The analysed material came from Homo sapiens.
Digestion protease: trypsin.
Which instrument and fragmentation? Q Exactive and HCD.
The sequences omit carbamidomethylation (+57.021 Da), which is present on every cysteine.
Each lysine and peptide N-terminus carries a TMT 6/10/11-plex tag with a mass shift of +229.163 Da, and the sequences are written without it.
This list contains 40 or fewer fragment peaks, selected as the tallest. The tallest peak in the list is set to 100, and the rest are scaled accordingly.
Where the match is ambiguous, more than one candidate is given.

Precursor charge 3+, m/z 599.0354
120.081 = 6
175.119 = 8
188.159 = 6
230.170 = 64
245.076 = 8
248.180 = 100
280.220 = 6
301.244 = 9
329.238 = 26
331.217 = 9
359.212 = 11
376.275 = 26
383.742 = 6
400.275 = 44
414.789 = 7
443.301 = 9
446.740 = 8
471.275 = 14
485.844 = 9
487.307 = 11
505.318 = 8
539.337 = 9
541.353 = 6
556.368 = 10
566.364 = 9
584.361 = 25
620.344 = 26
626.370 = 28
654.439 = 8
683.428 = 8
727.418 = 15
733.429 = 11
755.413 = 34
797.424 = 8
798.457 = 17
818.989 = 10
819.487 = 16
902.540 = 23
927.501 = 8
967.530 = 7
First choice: KIQGIEEYK
Conf.: good
Mods: only the fixed ones; Chemical formula: C74[13C]12H142N15[15N]3O22; Calculated mass: 1794.0860 Da; Share of listed intensity explained: 19%; Protein match: Cytoplasmic dynein 1 light intermediate chain 1 (DYNC1LI1, Q9Y6G9); Protein positions: 86-94; Species: Homo sapiens; Precursor neutral mass: 1794.084 Da; Residues whose order the peaks leave open: K1-Q3
Fragment ions:
120.081 = 6 <unknown>
175.119 = 8 <unknown>
188.159 = 6 <unknown>
230.170 = 64 <tag ion>
245.076 = 8 <unknown>
248.180 = 100 <unknown>
280.220 = 6 <unknown>
301.244 = 9 <unknown>
329.238 = 26 <unknown>
331.217 = 9 <unknown>
359.212 = 11 <unknown>
376.275 = 26 <y1>
383.742 = 6 <unknown>
400.275 = 44 <unknown>
414.789 = 7 <b3^2>
443.301 = 9 <b4^2>
446.740 = 8 <unknown>
471.275 = 14 <unknown>
485.844 = 9 <unknown>
487.307 = 11 <unknown>
505.318 = 8 <unknown>
539.337 = 9 <y2>
541.353 = 6 <unknown>
556.368 = 10 <unknown>
566.364 = 9 <unknown>
584.361 = 25 <unknown>
620.344 = 26 <unknown>
626.370 = 28 <unknown>
654.439 = 8 <unknown>
683.428 = 8 <unknown>
727.418 = 15 <unknown>
733.429 = 11 <unknown>
755.413 = 34 <unknown>
797.424 = 8 <y4>
798.457 = 17 <unknown>
818.989 = 10 <unknown>
819.487 = 16 <unknown>
902.540 = 23 <unknown>
927.501 = 8 <unknown>
967.530 = 7 <y6>